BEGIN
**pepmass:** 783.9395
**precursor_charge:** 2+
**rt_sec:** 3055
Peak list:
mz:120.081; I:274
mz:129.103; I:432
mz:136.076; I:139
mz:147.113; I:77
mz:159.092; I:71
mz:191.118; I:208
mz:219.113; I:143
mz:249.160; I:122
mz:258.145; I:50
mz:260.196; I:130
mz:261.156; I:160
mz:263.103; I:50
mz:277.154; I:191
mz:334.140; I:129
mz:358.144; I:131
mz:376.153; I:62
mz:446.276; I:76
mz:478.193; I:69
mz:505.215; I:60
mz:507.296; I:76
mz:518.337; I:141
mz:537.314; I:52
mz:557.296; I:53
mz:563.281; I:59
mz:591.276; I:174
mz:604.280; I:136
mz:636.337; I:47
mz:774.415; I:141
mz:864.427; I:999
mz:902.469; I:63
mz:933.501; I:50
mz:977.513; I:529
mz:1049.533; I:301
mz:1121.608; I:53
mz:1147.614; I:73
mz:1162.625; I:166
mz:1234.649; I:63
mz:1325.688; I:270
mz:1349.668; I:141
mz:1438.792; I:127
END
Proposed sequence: KLYLFQAQEWLK (confidence 0.99)
Monoisotopic mass: 1565.8606 Da
Mass error: +2.5 ppm
Share of listed intensity explained: 39%
Cleavages seen: 9 of 11
Taxon: Homo sapiens
Neutral mass: 1565.864 Da
Order not shown by the fragments: A7-E9
Assignments: 120.081 (F immonium), 129.103 (y1-H2O), 136.076 (Y immonium), 147.113 (y1), 159.092 (W immonium), 260.196 (y2), 446.276 (y3), 518.337 (b4), 774.415 (y6), 902.469 (y7), 1049.533 (y8), 1121.608 (b9), 1162.625 (y9), 1325.688 (y10), 1438.792 (y11)

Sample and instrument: organism=Homo sapiens. Dissociation method: HCD.